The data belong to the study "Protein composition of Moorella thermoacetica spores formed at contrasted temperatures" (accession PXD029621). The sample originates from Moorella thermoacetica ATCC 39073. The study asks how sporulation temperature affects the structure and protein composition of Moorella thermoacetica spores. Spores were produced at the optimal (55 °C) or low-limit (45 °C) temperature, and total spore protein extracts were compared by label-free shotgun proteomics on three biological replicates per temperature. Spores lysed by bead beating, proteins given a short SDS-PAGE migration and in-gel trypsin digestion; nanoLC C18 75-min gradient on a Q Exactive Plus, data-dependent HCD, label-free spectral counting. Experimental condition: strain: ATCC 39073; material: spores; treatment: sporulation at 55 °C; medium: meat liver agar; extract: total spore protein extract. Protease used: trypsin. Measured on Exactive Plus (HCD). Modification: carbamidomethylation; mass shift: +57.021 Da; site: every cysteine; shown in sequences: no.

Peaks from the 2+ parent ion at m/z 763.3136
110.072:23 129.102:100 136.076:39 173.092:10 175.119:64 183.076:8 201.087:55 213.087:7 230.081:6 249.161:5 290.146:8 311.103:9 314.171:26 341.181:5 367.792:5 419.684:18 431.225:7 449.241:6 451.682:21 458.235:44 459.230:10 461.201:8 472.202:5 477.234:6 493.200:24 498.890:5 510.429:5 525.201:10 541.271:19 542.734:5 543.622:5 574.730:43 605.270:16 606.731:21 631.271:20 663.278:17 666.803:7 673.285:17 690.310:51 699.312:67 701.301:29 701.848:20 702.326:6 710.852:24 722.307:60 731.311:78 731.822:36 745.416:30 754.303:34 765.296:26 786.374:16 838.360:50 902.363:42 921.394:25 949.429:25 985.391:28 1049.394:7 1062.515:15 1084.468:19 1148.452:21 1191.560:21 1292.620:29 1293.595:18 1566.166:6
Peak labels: 175.119 -> y1 | 290.146 -> y2 | 458.235 -> y4 | 605.270 -> y5 | 765.296 -> y6 | 902.363 -> y7 | 451.682 -> y7++ | 1049.394 -> y8 | 525.201 -> y8++ | 606.731 -> y9++ | 663.278 -> y10++ | 201.087 -> b2 | 314.171 -> b3 | 477.234 -> b4 | 541.271 -> y5-CH4SO | 701.301 -> y6-CH4SO | 838.360 -> y7-CH4SO | 419.684 -> y7-CH4SO++ | 985.391 -> y8-CH4SO | 493.200 -> y8-CH4SO++ | 574.730 -> y9-CH4SO++ | 631.271 -> y10-CH4SO++ | 183.076 -> b2-H2O | 173.092 -> a2 | 449.241 -> a4 | 731.311 -> p-CH4SO++ | 754.303 -> p-H2O++ | 110.072 -> imm(H) | 136.076 -> imm(Y)
Peptide call: EAIYM[+15.9949]HCM[+15.9949]PADR
P(correct): 99%
Theoretical neutral mass: 1524.6160 Da
Mass error: -2.2 ppm
Matched intensity: 53%
Backbone bonds with an ion: 9 of 11
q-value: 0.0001
From protein: Ornithine carbamoyltransferase (Moth_1996, Q2RGZ7)
Location: 279-290
Precursor neutral mass: 1524.613 Da
Residues the ladder does not order: E1-A2, P9-A10